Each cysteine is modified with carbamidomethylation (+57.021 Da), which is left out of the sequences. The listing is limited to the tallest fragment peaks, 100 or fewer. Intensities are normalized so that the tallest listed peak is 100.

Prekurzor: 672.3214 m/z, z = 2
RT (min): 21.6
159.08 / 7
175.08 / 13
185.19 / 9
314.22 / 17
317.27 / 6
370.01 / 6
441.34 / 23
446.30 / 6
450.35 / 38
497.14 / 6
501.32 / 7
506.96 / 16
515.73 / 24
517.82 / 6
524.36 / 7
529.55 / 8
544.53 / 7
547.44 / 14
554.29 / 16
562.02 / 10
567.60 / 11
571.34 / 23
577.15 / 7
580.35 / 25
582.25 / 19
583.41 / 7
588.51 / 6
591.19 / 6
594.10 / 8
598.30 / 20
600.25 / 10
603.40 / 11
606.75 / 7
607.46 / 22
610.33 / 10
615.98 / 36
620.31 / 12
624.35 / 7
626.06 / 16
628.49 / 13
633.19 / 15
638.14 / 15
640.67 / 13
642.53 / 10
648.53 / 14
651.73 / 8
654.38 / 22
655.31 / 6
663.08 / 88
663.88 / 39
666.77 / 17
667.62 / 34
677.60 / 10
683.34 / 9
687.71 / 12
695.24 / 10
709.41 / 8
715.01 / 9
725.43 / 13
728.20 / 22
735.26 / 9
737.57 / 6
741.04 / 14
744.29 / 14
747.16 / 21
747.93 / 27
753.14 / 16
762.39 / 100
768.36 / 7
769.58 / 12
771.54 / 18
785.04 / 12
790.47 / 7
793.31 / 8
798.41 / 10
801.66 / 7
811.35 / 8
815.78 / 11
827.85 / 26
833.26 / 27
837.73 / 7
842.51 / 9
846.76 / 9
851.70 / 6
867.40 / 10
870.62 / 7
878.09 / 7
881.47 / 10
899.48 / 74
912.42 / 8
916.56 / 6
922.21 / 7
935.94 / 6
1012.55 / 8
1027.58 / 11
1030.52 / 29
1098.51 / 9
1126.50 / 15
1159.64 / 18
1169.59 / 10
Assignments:
- 175.08: y_1
- 185.19: b_2
- 314.22: b_3
- 317.27: y_3
- 446.30: y_4
- 450.35: y_8^2
- 515.73: y_9^2
- 547.44: y_5
- 554.29: a_5
- 580.35: y_10^2
- 582.25: b_5
- 583.41: b_5 isotope
- 615.98: y_11^2
- 663.08: precursor-H2O^2
- 683.34: b_6
- 762.39: y_7
- 881.47: y_8-H2O or b_8-NH3
- 899.48: y_8
- 1012.55: y_9-H2O
- 1027.58: b_9
- 1030.52: y_9
- 1098.51: b_10
- 1159.64: y_10
- 1169.59: b_11
Proposed peptide: LAEMHTNTEAAR [99%]
Monoisotopic mass: 1342.6299 Da; Precursor mass error: -1.3 ppm; Matched intensity: 39%; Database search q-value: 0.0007; Precursor neutral mass: 1342.628 Da

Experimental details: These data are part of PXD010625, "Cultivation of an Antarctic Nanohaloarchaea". Sample details: run type: fraction series; organism: Candidatus Nanohaloarchaeum antarcticus with Halorubrum lacusprofundi (enrichment co-culture); material: cells (whole cell protein extract); extract: SDS-PAGE gel slice, in-gel trypsin digest; fraction: gel slice below 52 kDa. Cleaved with trypsin. Mass spectrometer used: Orbitrap Fusion Lumos. MS2 resolution: low (0.5 m/z tolerance).